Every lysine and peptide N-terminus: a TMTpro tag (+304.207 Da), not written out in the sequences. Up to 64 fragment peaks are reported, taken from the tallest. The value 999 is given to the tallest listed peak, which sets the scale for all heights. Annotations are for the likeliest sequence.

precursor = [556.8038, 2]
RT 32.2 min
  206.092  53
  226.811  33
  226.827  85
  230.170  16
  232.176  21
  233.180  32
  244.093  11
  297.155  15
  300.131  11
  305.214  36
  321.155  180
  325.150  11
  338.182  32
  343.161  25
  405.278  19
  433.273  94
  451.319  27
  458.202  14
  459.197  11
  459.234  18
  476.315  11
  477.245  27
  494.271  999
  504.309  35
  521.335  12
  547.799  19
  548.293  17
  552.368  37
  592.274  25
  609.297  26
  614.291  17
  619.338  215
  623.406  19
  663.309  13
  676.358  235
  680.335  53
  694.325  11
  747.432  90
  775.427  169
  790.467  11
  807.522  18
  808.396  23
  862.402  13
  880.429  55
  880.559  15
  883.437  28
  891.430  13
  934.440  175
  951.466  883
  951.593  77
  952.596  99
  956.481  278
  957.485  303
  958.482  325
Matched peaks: 338.182 y2+, 494.271 y4+, 609.297 y5+, 680.335 y6+, 433.273 b1+, 504.309 b2+, 619.338 b3+, 676.358 b4+, 775.427 b5+, 321.155 y2-NH3+, 477.245 y4-NH3+, 592.274 y5-NH3+, 663.309 y6-NH3+, 405.278 a1+, 476.315 a2+, 747.432 a5+, 547.799 prec-H2O++, 548.293 prec-NH3++, 244.093 int(ADG), 343.161 int(ADGV), 305.214 intact tag
Likeliest peptide: QADGVYR (98%)
Modifications: only the fixed ones | Chemical formula: C42[13C]7H78N12[15N]2O15 | Source protein: GTP cyclohydrolase FolE2 (folE2, Q6MKE9) | Measured neutral mass: 1111.593 Da | Stretches of unproven order: Y6-R7

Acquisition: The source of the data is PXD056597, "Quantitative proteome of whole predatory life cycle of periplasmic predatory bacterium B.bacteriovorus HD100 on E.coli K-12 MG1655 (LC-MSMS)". The sample originates from Bdellovibrio bacteriovorus HD100. The sample: strain: HD100 and K-12 MG1655; material: cell pellet; genotype: wild type; medium: Ca/HEPES buffer. The digesting enzyme was trypsin. Mass spectrometer used: Orbitrap Fusion Lumos.